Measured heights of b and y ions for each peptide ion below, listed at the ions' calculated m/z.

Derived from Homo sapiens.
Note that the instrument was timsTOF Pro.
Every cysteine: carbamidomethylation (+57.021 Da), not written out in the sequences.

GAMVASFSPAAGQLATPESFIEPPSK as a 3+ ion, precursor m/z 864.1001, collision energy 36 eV
'260.106': 77.0 = b3, '331.198': 92.9 = y3, '428.250': 64.3 = y4,
'517.264': 78.6 = y9++, '557.293': 42.1 = y5, '616.314': 55.6 = y11++,
'664.312': 50.8 = b7, '670.377': 92.0 = y6, '708.374': 40.5 = y13++,
'751.344': 100.0 = b8, '772.404': 21.4 = y14++, '817.445': 34.9 = y7,
'904.477': 44.4 = y8, '920.478': 62.7 = y18++, '963.994': 70.7 = y19++,
'1116.563': 67.5 = y22++, '1130.573': 60.3 = y10, '1231.617': 42.1 = y24++,
'1231.620': 34.1 = y11, '1302.658': 46.8 = y12, '1671.859': 7.1 = y16

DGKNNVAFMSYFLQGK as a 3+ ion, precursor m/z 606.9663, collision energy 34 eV
'301.151': 100.0 = b3, '332.193': 37.5 = y3, '445.277': 61.4 = y4,
'529.237': 31.2 = b5, '592.345': 39.2 = y5, '628.305': 38.6 = b6,
'699.342': 26.1 = b7, '755.409': 45.5 = y6, '842.441': 29.5 = y7,
'846.410': 60.8 = b8, '973.481': 30.1 = y8, '977.451': 34.7 = b9

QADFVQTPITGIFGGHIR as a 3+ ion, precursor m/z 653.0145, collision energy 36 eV
'315.130': 37.1 = b3, '343.690': 33.5 = y6++, '400.232': 20.9 = y7++,
'425.262': 26.1 = y3, '462.198': 25.0 = b4, '539.305': 48.9 = y5,
'561.267': 38.2 = b5, '584.335': 26.9 = y11++, '634.859': 16.2 = y12++,
'686.373': 100.0 = y6, '689.325': 25.6 = b6, '790.373': 16.2 = b7,
'799.457': 13.5 = y7, '856.479': 64.3 = y8, '957.526': 22.3 = y9,
'1000.510': 11.5 = b9, '1070.611': 11.0 = y10, '1167.663': 6.6 = y11

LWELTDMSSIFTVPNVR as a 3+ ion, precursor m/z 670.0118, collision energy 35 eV
'429.213': 40.5 = b3, '485.283': 100.0 = y4, '542.297': 25.5 = b4,
'584.352': 92.1 = y5, '643.345': 48.4 = b5, '685.399': 85.6 = y6,
'758.372': 17.0 = b6, '790.411': 38.6 = y14++, '832.468': 39.2 = y7,
'889.412': 16.3 = b7, '1063.476': 79.7 = b9, '1119.616': 39.2 = y10,
'1176.561': 22.9 = b10

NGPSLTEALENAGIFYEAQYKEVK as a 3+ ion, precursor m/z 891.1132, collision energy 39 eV
'375.224': 100.0 = y3, '469.241': 61.5 = b5, '987.004': 51.0 = y17++,
'994.520': 38.5 = y8, '1012.495': 62.5 = b10, '1102.050': 55.8 = y19++,
'1157.584': 60.6 = y9